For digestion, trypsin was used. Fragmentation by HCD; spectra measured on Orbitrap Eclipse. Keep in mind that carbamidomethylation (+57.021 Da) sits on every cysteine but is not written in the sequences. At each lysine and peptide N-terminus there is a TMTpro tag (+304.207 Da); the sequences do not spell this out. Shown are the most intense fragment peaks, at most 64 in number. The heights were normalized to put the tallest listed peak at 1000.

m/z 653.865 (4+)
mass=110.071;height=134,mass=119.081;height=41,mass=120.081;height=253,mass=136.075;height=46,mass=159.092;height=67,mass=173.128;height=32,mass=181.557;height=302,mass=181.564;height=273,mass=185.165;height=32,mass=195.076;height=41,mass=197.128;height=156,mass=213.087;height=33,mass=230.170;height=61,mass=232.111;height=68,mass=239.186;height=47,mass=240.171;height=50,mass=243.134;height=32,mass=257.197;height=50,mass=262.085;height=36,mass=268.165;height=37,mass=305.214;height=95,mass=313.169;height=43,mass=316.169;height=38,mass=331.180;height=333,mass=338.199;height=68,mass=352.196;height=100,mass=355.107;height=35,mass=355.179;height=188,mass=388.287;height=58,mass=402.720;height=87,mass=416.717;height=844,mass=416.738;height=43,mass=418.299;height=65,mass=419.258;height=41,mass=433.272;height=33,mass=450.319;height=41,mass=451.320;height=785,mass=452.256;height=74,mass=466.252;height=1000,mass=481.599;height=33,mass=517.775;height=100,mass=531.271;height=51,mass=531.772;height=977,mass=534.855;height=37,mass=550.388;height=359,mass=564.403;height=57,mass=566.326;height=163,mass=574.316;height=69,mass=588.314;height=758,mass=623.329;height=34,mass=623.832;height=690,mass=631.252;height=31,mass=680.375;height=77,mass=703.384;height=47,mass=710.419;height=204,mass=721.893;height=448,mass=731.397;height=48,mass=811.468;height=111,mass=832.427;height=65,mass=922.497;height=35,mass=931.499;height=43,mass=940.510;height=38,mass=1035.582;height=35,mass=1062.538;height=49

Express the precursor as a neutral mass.
With 1.00728 as the proton mass, (m/z − 1.00728) × 4 = 2611.431 Da.

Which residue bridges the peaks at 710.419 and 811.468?
The gap amounts to 101.049; the matching residue is threonine (T) at residue mass 101.048.

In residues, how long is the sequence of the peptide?
It contains 17 residues.

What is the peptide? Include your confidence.
NFHEVMLALTVLETCVK
Est. probability: 0.99

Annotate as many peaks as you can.
466.252: b5++
531.772: b6++
416.717: b4++
451.320: y1
588.314: b7++
623.832: b8++
721.893: b10-H2O++
550.388: y2
120.081: F immonium
710.419: y3
566.326: b2
110.071: H immonium
811.468: y4
352.196: b3++
305.214: intact tag
680.375: b9++
832.427: b4
1062.538: b6
703.384: b3
931.499: b5
419.258: b1
316.169: internal MLA
940.510: y5
262.085: internal TC
922.497: y5-H2O
1035.582: y6-H2O
243.134: internal LE